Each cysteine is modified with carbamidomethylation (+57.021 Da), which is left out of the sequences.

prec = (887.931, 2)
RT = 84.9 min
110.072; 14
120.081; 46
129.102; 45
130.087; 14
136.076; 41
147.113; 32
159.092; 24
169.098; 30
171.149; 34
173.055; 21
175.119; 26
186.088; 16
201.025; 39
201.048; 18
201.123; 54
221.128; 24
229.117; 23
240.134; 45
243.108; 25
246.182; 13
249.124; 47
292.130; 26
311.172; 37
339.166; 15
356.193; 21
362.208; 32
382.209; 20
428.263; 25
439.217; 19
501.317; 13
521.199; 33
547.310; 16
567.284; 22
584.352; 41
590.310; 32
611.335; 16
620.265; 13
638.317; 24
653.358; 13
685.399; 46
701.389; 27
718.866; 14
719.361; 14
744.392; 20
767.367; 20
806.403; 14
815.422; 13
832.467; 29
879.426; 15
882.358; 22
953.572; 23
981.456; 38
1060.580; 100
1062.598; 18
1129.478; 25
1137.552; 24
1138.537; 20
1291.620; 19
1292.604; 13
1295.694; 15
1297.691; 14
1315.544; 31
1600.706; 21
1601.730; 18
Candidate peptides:
  QNLQGNWQCVSDVVK | 90%
PTMs: only the fixed ones | Chemical formula: C75H119N23O25S | Intensity explained: 17% | Backbone bonds with an ion: 8 of 14 | Residues the ladder does not order: Q1-N2, G5-Q8, S11-V13
Peak identities:
m/z 129.102: y1-H2O
m/z 130.087: y1-NH3
m/z 147.113: y1
m/z 159.092: imm. W
m/z 243.108: b2
m/z 246.182: y2
m/z 339.166: b3-NH3
m/z 356.193: b3
m/z 547.310: y5
m/z 806.403: y7
m/z 879.426: precursor-NH3²⁺
m/z 1129.478: b9
m/z 1291.620: y11

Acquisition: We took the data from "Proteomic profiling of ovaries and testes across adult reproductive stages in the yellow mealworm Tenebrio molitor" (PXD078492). Species of origin: Tenebrio molitor. Sample conditions: material: ovary; time: 1 days post-eclosion. Digestion of the proteins employed trypsin. Fragmentation by HCD; spectra measured on Q Exactive HF.